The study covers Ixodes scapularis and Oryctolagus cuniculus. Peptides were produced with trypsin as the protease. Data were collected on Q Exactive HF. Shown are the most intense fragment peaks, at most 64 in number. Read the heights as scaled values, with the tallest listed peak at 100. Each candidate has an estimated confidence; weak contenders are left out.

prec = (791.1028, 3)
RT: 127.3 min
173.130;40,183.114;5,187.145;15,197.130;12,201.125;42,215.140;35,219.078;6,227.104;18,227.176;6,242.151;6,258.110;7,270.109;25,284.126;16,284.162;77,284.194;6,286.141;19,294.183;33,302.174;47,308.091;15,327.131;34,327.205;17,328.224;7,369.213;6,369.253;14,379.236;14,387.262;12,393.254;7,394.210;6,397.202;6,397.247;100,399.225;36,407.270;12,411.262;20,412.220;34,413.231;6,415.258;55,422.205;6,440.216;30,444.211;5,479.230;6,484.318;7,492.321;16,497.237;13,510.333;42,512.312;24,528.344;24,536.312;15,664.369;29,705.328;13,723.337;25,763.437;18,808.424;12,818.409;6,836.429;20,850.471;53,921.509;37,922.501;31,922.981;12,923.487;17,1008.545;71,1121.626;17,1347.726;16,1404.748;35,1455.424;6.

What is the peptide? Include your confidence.
TVTLIPGDGIGPEISASVQEIFK - confident

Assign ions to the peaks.
| m/z | ion |
|---|---|
| 294.183 | y2 |
| 407.270 | y3 |
| 536.312 | y4 |
| 664.369 | y5 |
| 763.437 | y6 |
| 850.471 | y7 |
| 921.509 | y8 |
| 1008.545 | y9 |
| 1347.726 | y12 |
| 1404.748 | y13 |
| 201.125 | b2 |
| 302.174 | b3 |
| 415.258 | b4 |
| 528.344 | b5 |
| 1121.626 | b12 |
| 183.114 | b2-H2O |
| 284.162 | b3-H2O |
| 397.247 | b4-H2O |
| 510.333 | b5-H2O |
| 173.130 | a2 |
| 387.262 | a4 |
| 187.145 | int(TL-CO) |
| 197.130 | int(TL-H2O) |
| 215.140 | int(TL) |
| 227.104 | int(PE) |
| 227.176 | int(LI) |
| 258.110 | int(QE) |
| 270.109 | int(PGD) |
| 284.126 | int(GPE) |
| 286.141 | int(DGI) |
| 327.131 | int(PGDG) |
| 328.224 | int(TLI) |
| 440.216 | int(PGDGI) |
| 444.211 | int(SVQE) |
| 497.237 | int(PGDGIG) |